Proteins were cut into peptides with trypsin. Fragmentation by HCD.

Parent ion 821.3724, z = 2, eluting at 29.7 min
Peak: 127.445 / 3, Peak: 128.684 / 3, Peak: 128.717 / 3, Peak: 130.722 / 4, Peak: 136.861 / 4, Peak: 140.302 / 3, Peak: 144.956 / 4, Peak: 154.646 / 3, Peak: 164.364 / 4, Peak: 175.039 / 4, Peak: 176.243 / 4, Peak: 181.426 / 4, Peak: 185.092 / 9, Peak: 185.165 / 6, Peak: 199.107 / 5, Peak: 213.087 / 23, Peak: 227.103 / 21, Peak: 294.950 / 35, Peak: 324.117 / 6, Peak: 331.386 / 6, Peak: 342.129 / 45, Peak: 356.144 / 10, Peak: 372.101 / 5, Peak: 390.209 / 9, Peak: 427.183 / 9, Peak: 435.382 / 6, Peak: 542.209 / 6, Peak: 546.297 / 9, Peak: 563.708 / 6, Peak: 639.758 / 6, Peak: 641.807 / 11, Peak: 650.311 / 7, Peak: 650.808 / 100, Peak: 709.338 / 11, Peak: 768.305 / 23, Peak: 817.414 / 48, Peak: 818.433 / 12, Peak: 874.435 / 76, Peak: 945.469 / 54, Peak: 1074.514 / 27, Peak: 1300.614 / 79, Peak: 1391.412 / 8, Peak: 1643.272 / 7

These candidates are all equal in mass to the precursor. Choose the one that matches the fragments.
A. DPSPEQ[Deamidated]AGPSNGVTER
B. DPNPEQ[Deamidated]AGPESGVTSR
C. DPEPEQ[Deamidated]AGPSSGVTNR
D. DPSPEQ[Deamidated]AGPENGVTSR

It is C, DPEPEQ[Deamidated]AGPSSGVTNR. The counts of b and y ions that match are 1 for A, 1 for B, 11 for C and 1 for D.

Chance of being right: 0.99
Peak annotations:
185.09,a2
199.11,internal-PE-28
213.09,b2
227.10,internal-PE
324.12,b3-18
342.13,b3
356.14,internal-EPE
390.21,y3
427.18,internal-PEQ[Deamidated]A
546.30,y5
641.81,y13-18^2+
650.81,y13^2+
768.31,b7
817.41,y8
874.44,y9
945.47,y10
1074.51,y11
1300.61,y13